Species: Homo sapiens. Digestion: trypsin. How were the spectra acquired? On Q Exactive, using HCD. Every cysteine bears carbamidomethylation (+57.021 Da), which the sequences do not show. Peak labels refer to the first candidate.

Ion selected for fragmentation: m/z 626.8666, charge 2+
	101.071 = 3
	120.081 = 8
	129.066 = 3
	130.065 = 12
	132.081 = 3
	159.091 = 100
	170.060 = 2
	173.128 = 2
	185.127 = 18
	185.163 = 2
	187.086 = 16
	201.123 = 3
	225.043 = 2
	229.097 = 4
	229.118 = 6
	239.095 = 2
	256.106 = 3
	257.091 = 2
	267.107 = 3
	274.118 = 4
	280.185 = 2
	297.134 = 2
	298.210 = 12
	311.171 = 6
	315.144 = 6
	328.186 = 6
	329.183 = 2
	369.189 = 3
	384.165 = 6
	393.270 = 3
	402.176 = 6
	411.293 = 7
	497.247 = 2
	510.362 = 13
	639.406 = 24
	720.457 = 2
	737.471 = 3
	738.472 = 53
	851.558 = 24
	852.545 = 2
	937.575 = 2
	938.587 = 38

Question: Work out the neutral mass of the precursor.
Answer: The m/z less the proton mass (1.00728), all multiplied by 2, is 1251.719 Da.

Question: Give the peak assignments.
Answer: 101.071 [a2]; 129.066 [b2]; 159.091 [imm W]; 173.128 [SL-CO internal]; 185.127 [y1]; 201.123 [SL internal]; 229.118 [VE internal]; 256.106 [WS-H2O internal]; 274.118 [WS internal]; 297.134 [b3-H2O]; 298.210 [y2]; 315.144 [b3]; 328.186 [VEV internal]; 384.165 [b4-H2O]; 402.176 [b4]; 411.293 [y3]; 497.247 [b5-H2O]; 510.362 [y4]; 639.406 [y5]; 720.457 [y6-H2O]; 738.472 [y6]; 851.558 [y7]; 938.587 [y8]

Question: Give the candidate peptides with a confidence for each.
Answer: GAWSLVEVLIR(+10.01)
Probability correct: 0.99
Close rivals: -

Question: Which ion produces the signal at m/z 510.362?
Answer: The identity of the m/z 510.362 peak is y4: the last 4 residues (VLIR), charge 1+.

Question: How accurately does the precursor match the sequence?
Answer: The calculated value is m/z 626.8680, and the resulting error is -2.3 ppm.

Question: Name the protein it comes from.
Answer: SMC5-SMC6 complex localization factor protein 1 (SLF1, Q9BQI6), residues 501 to 511.